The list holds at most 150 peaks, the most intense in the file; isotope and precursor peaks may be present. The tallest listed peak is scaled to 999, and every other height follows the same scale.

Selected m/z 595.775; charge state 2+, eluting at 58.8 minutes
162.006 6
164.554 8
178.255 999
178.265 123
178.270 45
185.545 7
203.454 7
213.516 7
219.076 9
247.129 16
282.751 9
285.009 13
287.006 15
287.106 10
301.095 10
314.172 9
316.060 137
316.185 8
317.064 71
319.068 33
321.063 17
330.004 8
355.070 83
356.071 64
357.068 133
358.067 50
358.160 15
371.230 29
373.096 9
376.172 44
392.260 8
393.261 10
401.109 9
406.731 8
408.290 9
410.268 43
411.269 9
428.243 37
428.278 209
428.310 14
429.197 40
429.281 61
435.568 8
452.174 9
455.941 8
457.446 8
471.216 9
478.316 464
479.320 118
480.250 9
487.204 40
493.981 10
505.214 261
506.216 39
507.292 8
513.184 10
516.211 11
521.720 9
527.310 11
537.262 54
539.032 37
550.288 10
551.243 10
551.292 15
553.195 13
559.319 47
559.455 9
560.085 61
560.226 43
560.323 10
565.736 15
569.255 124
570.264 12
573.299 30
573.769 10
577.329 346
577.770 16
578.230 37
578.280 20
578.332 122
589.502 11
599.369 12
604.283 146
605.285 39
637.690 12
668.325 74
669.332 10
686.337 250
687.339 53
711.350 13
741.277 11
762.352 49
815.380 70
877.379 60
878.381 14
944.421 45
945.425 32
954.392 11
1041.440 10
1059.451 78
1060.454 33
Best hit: VDVDGTVEEDL
ID confidence: confident, 99%
Mods: none | Cleavages seen: 7 of 10 | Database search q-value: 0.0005 | Residues whose order the peaks leave open: V1-V3, G5-T6
Fragment ions:
mz,ion
247.129,y2
314.172,b3
358.160,y3-H2O
376.172,y3
429.197,b4
487.204,y4-H2O
505.214,y4
506.216,y4+i
569.255,b6-H2O
570.264,b6-H2O+i
604.283,y5
605.285,y5+i
668.325,b7-H2O
669.332,b7-H2O+i
686.337,b7
687.339,b7+i
762.352,y7
815.380,b8
877.379,y8
878.381,y8+i
944.421,b9
945.425,b9+i
1041.440,b10-H2O
1059.451,b10
1060.454,b10+i

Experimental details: The sample was sourced from Homo sapiens. Recorded for this sample: material: brain tumor tissue; clinical group: medulloblastoma; extract: HLA class I immunoprecipitation (W6/32). Proteolytic digestion was not part of the sample preparation. MS2 spectra: CID, acquired on Orbitrap Fusion Lumos.